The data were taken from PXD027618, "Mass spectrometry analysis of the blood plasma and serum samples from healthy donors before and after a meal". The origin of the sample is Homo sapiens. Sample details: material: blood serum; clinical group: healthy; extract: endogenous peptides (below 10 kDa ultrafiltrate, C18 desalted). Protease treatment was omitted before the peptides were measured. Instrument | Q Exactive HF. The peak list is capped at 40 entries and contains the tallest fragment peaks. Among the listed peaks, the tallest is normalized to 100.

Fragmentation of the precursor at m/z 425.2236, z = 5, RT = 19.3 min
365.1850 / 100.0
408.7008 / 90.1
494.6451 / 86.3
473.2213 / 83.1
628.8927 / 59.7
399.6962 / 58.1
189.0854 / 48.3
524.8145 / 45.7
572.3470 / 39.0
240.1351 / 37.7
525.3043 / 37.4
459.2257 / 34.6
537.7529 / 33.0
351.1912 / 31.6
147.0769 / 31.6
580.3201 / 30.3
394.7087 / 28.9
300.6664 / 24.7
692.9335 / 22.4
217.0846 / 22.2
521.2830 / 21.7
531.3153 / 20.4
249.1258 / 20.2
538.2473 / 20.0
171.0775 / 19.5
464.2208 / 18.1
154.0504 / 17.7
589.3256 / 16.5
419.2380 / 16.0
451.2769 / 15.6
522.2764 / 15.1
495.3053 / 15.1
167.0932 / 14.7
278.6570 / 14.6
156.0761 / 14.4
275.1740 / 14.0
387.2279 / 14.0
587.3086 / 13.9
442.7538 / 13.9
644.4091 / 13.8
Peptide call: RRGETESEEFEKLKQKQ, probability 0.99
PTMs: none | Calculated mass: 2121.0814 Da | Explained intensity: 48% | Backbone bonds with an ion: 11 of 16 | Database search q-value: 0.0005 | From protein: Caldesmon (CALD1, Q05682) | Position in protein: 542-558 | Observed mass: 2121.082 Da
Identified fragments: y1 at 147.0769 | y2 at 275.1740 | y4 at 531.3153 | y5 at 644.4091 | y7 2+ at 451.2769 | y8 2+ at 524.8145 | y9 2+ at 589.3256 | b4 3+ at 167.0932 | b5 2+ at 300.6664 | b6 2+ at 365.1850 | b7 2+ at 408.7008 | b8 2+ at 473.2213 | b9 2+ at 537.7529 | y9-H2O 2+ at 580.3201 | b7-H2O 2+ at 399.6962 | b8-H2O 2+ at 464.2208